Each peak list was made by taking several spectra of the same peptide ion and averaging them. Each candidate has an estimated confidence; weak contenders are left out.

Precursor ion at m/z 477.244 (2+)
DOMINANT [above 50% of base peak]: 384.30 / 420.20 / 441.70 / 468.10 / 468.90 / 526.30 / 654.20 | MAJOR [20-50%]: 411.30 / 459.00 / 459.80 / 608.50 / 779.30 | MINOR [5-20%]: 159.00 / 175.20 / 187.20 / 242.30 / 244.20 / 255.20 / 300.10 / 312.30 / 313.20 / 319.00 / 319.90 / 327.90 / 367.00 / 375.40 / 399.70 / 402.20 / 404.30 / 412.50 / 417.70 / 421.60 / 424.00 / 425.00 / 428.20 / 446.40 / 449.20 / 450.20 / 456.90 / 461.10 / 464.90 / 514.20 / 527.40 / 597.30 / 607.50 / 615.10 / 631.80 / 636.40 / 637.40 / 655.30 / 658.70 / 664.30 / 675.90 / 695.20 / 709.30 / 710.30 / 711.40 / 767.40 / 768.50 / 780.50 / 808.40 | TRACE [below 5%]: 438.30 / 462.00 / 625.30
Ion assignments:
* 175.20 = y1
* 312.30 = y2
* 411.30 = y3
* 526.30 = y4
* 654.20 = y5
* 767.40 = y6
* 384.30 = y6^2+
* 420.20 = y7^2+
* 187.20 = b2
* 300.10 = b3
* 428.20 = b4
* 779.30 = b7
* 636.40 = y5-18
* 637.40 = y5-17
* 625.30 = b6-17
* 159.00 = a2
* 468.10 = precursor-18^2+
* 527.40 = y4 isotope
* 655.30 = y5 isotope
* 768.50 = y6 isotope
Peptide candidates:
  DALQDVHR [99%]
Modified residues: none

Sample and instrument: Organism of origin: Schizosaccharomyces pombe. The experiment used CID for fragmentation. Fragment masses are of low resolution, good to about 0.5 m/z.